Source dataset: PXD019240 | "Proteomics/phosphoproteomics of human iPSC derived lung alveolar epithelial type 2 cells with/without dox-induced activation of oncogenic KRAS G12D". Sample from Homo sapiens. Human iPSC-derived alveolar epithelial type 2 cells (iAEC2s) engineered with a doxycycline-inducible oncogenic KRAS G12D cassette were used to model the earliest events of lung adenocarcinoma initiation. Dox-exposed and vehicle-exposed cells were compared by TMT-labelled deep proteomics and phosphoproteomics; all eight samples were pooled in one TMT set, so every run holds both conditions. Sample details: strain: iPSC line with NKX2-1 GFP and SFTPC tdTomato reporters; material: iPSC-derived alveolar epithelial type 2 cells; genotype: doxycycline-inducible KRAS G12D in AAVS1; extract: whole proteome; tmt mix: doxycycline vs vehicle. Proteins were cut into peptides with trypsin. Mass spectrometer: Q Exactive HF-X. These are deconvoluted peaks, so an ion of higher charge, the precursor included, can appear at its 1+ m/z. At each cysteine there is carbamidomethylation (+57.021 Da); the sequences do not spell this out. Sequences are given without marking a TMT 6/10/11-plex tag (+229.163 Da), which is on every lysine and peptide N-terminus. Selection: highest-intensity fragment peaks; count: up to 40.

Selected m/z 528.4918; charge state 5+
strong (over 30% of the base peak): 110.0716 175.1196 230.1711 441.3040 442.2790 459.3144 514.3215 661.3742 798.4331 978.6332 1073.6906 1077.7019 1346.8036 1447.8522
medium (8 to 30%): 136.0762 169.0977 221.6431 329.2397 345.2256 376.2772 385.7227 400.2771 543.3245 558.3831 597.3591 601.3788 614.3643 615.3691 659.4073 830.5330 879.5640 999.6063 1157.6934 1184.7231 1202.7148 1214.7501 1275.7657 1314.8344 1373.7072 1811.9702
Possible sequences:
1. VANTSTQTMGPR[+28.0313]PAAAAAAATPAVR, 30%
Precursor neutral mass: 2637.423 Da
Peaks accounted for: 230.17 = intact tag | 442.28 = y4 | 175.12 = y1 | 514.32 = b3 | 615.37 = b4 | 221.64 = y4^2+ | 400.28 = b2 | 597.36 = b4-18 | 614.36 = y6 | 345.23 = y3 | 329.24 = b1 | 1811.97 = b16 | 543.32 = y5